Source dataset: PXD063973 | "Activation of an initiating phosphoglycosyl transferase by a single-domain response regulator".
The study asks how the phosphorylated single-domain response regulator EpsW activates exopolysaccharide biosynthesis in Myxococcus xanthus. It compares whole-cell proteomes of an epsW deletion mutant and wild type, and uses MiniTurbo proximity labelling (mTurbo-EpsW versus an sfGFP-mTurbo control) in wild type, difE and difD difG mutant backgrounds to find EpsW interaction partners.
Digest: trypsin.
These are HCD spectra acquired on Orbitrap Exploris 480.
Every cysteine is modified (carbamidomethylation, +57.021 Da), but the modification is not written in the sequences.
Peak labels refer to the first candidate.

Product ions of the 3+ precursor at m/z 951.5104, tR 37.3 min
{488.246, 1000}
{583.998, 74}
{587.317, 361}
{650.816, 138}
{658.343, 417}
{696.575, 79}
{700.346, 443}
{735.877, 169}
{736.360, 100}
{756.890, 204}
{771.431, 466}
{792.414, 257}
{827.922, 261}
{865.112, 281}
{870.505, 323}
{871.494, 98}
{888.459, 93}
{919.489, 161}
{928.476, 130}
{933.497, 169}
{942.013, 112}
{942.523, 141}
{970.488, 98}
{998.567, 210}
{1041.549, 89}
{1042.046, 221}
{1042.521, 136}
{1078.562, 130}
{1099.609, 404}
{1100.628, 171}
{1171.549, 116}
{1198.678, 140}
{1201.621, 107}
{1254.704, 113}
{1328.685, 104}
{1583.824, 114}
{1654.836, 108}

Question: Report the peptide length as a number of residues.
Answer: The peptide has 28 residues.

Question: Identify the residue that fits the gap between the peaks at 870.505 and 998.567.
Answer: The difference is 128.062, which corresponds to glutamine (Q), residue mass 128.059.

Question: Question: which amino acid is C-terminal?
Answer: It is arginine (R).

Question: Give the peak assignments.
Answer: y4 (488.246), y5 (587.317), y6 (658.343), y7 (771.431), y8 (870.505), y9 (998.567), y10 (1099.609), y11 (1198.678), b11 (1042.521), b12 (1171.549), b13++ (650.816), b14++ (700.346), b15++ (756.890), b16 (1583.824), b16++ (792.414), b17 (1654.836), b17++ (827.922), b21++ (1041.549)

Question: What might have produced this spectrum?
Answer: {"AIASGAADTQREEVLAAVTQVLAVPSER": "99%"}

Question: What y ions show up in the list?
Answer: y4, y5, y6, y7, y8, y9, y10 and y11.